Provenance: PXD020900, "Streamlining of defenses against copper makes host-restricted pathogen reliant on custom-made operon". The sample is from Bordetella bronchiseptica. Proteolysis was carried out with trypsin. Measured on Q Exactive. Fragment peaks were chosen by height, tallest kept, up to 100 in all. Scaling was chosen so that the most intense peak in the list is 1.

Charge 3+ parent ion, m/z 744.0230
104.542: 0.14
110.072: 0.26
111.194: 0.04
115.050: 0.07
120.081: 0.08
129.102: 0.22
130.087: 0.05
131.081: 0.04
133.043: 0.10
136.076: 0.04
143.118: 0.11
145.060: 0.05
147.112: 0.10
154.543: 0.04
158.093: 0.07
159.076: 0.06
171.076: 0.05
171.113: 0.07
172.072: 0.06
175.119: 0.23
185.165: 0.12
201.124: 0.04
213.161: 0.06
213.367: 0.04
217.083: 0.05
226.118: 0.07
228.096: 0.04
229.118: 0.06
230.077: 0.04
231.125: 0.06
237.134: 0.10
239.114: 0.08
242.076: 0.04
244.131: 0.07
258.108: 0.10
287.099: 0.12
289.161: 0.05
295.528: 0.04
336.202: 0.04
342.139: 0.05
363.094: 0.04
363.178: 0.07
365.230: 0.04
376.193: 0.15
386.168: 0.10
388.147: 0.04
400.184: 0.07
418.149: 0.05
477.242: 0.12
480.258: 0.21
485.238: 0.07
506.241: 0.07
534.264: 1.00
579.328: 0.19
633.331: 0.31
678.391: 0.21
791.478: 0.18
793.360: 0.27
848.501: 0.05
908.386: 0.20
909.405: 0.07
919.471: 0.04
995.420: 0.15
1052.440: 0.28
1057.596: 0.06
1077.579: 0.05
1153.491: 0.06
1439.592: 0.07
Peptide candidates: {"DKHVVVIGGGDTGSDC[Carbamidomethyl]VGTSNR": "secure, 99%"}
Modified residues: carbamidomethylation on C16
Elemental formula: C89H148N30O35S
Monoisotopic mass: 2229.0444 Da
Precursor error: +1.2 ppm
Matched intensity: 75%
Bond coverage: 17 of 21
Protein match: Glutamate synthase [NADPH] small chain (BB4841, A0A0H3LRU8)
Protein's organism: Bordetella bronchiseptica
Order taken from the database: D1-K2, H3-V4, G9-D11
Peak identities: [(175.119, "y1"), (289.161, "y2"), (376.193, "y3"), (477.242, "y4"), (534.264, "y5"), (633.331, "y6"), (793.360, "y7"), (908.386, "y8"), (995.420, "y9"), (1052.440, "y10"), (1153.491, "y11"), (1439.592, "y15"), (244.131, "b2"), (480.258, "b4"), (579.328, "b5"), (678.391, "b6"), (791.478, "b7"), (848.501, "b8"), (1077.579, "b11"), (158.093, "y1-17"), (226.118, "b2-18"), (363.178, "b3-18"), (115.050, "internal GG"), (131.081, "internal TG-28"), (143.118, "internal IG-28"), (145.060, "internal GS"), (159.076, "internal TG"), (171.113, "internal IG"), (172.072, "internal GGG"), (185.165, "internal VI-28"), (213.161, "internal VI"), (217.083, "internal DT"), (230.077, "internal GGD"), (237.134, "internal HV"), (287.099, "internal GGGD"), (336.202, "internal HVV"), (363.094, "internal SDC[Carbamidomethyl]"), (365.230, "internal KHV"), (110.072, "immonium H"), (133.043, "immonium C(cam)")]